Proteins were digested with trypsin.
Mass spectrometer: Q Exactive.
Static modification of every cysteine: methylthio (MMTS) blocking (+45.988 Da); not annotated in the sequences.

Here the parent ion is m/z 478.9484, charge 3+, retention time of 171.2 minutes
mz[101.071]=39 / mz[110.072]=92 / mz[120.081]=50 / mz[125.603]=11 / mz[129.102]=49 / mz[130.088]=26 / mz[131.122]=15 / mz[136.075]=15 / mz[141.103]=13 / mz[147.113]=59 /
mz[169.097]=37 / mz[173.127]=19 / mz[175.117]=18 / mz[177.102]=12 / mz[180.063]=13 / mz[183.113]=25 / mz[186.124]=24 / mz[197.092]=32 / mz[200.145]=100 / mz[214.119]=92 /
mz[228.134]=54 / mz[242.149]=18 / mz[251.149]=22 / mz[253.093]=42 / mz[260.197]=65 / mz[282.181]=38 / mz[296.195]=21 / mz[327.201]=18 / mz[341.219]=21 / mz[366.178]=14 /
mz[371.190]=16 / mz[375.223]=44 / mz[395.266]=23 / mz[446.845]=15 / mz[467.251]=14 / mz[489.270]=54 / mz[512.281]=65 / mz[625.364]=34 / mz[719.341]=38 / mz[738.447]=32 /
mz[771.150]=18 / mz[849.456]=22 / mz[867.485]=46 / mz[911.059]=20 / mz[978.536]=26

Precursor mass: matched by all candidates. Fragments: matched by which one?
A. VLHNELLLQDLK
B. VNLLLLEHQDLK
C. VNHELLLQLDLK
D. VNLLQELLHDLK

Answer: D
The b and y ions that match come to 3 for A, 5 for B, 4 for C and 9 for D.

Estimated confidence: near certain
Explained peaks:
101.071 → immonium Q
110.072 → immonium H
129.102 → y1-H2O
130.088 → y1-NH3
147.113 → y1
186.124 → a2
197.092 → b2-NH3
214.119 → b2
228.134 → internal-NL
242.149 → internal-LQ
251.149 → internal-LH
253.093 → internal-HD
260.197 → y2
327.201 → b3
341.219 → internal-NLL
366.178 → internal-LHD
371.190 → internal-LQE
375.223 → y3
489.270 → y8-H2O++
512.281 → y4
625.364 → y5
738.447 → y6
867.485 → y7
978.536 → y8-NH3